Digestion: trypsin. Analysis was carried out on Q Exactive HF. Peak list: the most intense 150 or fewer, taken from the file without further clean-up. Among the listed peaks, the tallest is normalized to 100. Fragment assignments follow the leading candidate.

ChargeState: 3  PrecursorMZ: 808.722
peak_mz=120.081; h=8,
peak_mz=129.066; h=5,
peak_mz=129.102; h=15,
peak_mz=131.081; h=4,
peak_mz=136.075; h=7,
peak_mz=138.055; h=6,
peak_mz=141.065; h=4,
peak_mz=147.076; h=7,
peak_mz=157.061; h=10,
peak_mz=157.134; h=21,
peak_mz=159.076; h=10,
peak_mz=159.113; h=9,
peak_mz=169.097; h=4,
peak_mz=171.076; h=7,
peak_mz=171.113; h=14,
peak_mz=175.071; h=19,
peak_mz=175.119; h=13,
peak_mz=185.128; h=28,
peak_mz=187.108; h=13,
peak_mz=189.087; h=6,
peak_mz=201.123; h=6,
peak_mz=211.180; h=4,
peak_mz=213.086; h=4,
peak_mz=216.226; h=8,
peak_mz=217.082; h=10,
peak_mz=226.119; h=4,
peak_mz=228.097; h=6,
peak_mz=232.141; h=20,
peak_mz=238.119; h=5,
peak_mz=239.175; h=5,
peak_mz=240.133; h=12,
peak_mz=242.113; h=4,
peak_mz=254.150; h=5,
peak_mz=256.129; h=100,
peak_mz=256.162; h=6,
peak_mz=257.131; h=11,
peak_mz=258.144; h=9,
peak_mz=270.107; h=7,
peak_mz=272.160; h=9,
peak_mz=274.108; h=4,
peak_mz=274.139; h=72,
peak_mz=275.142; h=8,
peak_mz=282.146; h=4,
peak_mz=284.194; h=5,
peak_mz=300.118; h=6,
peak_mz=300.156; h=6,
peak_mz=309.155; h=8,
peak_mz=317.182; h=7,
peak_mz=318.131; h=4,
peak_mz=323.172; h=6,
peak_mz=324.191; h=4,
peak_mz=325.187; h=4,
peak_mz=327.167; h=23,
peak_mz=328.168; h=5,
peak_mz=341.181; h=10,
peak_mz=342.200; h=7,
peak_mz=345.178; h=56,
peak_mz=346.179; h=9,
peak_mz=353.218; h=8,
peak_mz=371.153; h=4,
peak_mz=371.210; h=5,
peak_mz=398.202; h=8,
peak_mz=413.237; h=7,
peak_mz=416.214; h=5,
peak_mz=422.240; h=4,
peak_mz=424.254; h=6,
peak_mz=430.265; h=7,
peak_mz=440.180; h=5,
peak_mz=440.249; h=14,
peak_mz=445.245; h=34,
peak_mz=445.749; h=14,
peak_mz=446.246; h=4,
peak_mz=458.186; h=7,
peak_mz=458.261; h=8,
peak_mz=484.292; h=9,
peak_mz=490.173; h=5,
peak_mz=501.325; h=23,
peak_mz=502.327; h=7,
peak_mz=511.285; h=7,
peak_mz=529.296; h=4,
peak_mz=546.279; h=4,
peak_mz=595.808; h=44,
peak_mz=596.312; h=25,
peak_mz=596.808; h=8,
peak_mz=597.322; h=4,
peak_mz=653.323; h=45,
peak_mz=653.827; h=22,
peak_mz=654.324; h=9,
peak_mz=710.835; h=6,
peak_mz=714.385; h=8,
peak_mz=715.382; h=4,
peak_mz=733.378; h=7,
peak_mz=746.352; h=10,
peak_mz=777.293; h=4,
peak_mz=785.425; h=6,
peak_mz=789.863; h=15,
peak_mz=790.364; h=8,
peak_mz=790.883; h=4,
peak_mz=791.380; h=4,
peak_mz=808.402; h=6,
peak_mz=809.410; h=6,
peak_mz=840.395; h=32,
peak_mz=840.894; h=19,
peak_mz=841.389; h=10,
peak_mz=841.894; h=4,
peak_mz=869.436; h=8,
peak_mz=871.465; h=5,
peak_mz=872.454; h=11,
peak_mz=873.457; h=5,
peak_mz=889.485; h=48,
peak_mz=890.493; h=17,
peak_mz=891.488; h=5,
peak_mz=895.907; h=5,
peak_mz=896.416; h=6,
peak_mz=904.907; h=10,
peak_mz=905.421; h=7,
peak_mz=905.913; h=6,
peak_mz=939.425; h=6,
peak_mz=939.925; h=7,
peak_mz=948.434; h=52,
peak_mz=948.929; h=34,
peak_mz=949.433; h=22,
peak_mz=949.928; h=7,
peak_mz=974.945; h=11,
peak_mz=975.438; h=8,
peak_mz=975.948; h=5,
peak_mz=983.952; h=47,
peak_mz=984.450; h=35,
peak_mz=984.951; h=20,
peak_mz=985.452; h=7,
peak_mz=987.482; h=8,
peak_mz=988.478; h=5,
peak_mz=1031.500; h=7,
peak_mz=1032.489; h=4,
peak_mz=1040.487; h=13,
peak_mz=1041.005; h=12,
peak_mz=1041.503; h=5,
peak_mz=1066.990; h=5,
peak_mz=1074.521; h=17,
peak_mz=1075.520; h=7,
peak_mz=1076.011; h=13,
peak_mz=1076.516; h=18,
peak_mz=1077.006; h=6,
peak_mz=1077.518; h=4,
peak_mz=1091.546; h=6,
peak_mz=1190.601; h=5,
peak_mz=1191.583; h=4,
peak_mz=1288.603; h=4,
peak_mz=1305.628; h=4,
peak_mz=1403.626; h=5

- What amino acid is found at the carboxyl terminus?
  R, arginine.

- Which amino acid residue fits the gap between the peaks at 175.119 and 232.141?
  Difference 57.022, in line with glycine (G) (residue mass 57.021).

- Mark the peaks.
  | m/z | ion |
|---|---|
| 131.081 | int(AS-CO) |
| 141.065 | int(AS-H2O) |
| 147.076 | a2 |
| 157.061 | b2-H2O |
| 157.134 | int(AL-CO) |
| 159.076 | int(AS) |
| 159.113 | int(SV-CO) |
| 169.097 | int(SV-H2O) |
| 171.076 | int(TS-H2O) |
| 171.113 | int(VA) |
| 175.071 | b2 |
| 175.119 | y1 |
| 185.128 | int(AL) |
| 187.108 | int(SV) |
| 189.087 | int(TS) |
| 217.082 | int(SE) |
| 232.141 | y2 |
| 240.133 | int(SVA-H2O) |
| 254.150 | int(LAS-H2O) |
| 256.129 | b3-H2O |
| 257.131 | b3-H2O M+1 |
| 258.144 | int(SVA) |
| 272.160 | int(LAS) |
| 274.139 | b3 |
| 275.142 | b3 M+1 |
| 284.194 | int(VAL) |
| 300.118 | int(SET-H2O) |
| 317.182 | a4 |
| 318.131 | int(SET) |
| 327.167 | b4-H2O |
| 328.168 | b4-H2O M+1 |
| 345.178 | b4 |
| 346.179 | b4 M+1 |
| 371.210 | y3-NH3 |
| 430.265 | a5 |
| 440.249 | b5-H2O |
| 445.245 | y8 2+ |
| 445.749 | y8 2+ M+1 |
| 446.246 | y8 2+ M+2 |
| 458.261 | b5 |
| 501.325 | y4 |
| 502.327 | y4 M+1 |
| 511.285 | b6-H2O |
| 529.296 | b6 |
| 546.279 | y10 2+ |
| 595.808 | y11 2+ |
| 596.312 | y11 2+ M+1 |
| 596.808 | y11 2+ M+2 |
| 653.323 | y12 2+ |
| 653.827 | y12 2+ M+1 |
| 654.324 | y12 2+ M+2 |
| 710.835 | y13 2+ |
| 714.385 | y6-NH3 |
| 715.382 | y6-NH3 M+1 |
| 746.352 | y14 2+ |
| 785.425 | y7-NH3 |
| 789.863 | y15 2+ |
| 790.364 | y15 2+ M+1 |
| 840.395 | y16 2+ |
| 840.894 | y16 2+ M+1 |
| 841.389 | y16 2+ M+2 |
| 841.894 | y16 2+ M+3 |
| 871.465 | y8-H2O |
| 872.454 | y8-NH3 |
| 873.457 | y8-NH3 M+1 |
| 889.485 | y8 |
| 890.493 | y8 M+1 |
| 895.907 | y17-H2O 2+ |
| 896.416 | y17-H2O 2+ M+1 |
| 904.907 | y17 2+ |
| 939.425 | y18-H2O 2+ |
| 939.925 | y18-H2O 2+ M+1 |
| 948.434 | y18 2+ |
| 948.929 | y18 2+ M+1 |
| 949.433 | y18 2+ M+2 |
| 949.928 | y18 2+ M+3 |
| 974.945 | y19-H2O 2+ |
| 975.438 | y19-H2O 2+ M+1 |
| 975.948 | y19-H2O 2+ M+2 |
| 983.952 | y19 2+ |
| 984.450 | y19 2+ M+1 |
| 984.951 | y19 2+ M+2 |
| 985.452 | y19 2+ M+3 |
| 987.482 | y9-NH3 |
| 988.478 | y9-NH3 M+1 |
| 1031.500 | y20-H2O 2+ |
| 1040.487 | y20 2+ |
| 1074.521 | y10-NH3 |
| 1075.520 | y10-NH3 M+1 |
| 1076.011 | y21 2+ |
| 1076.516 | y21 2+ M+1 |
| 1091.546 | y10 |
| 1190.601 | y11 |
| 1288.603 | y12-NH3 |
| 1305.628 | y12 |
| 1403.626 | y13-NH3 |

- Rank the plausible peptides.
  SSVALASETSADDVSDSATEIRGR - 0.99

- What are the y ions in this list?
  y1, y2, y4, y8, y10, y11, y12, y13, y14, y15, y16, y17, y18, y19, y20 and y21.

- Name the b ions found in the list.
  b2, b3, b4, b5 and b6.